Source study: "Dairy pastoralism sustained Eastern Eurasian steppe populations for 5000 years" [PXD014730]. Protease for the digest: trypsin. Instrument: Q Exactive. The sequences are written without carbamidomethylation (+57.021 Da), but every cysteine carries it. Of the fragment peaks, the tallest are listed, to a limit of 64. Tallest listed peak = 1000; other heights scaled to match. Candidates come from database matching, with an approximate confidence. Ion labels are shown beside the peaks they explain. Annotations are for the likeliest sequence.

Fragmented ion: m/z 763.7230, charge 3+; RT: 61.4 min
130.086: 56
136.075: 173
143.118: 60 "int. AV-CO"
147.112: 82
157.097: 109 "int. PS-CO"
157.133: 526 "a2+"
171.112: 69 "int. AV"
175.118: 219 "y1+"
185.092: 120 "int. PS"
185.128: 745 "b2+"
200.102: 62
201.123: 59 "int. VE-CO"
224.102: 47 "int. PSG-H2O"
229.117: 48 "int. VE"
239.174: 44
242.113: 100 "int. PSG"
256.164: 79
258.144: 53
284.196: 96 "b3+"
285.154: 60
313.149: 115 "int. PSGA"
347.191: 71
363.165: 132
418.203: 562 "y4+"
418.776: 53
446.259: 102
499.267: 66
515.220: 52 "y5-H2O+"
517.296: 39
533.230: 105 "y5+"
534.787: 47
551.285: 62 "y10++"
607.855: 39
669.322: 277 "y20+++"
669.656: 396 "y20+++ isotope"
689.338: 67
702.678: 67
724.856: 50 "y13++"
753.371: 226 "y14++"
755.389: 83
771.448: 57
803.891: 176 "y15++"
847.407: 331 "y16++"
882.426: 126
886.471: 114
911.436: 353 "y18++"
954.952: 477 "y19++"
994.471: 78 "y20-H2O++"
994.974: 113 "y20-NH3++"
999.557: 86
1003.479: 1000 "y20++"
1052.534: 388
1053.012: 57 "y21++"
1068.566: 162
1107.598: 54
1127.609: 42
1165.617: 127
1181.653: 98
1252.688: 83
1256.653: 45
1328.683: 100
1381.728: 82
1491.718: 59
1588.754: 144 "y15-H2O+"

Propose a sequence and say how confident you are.
AIVPSGASTGAFEAVELRDGGER
Certainty: near certain, 98%
Could also be: n/a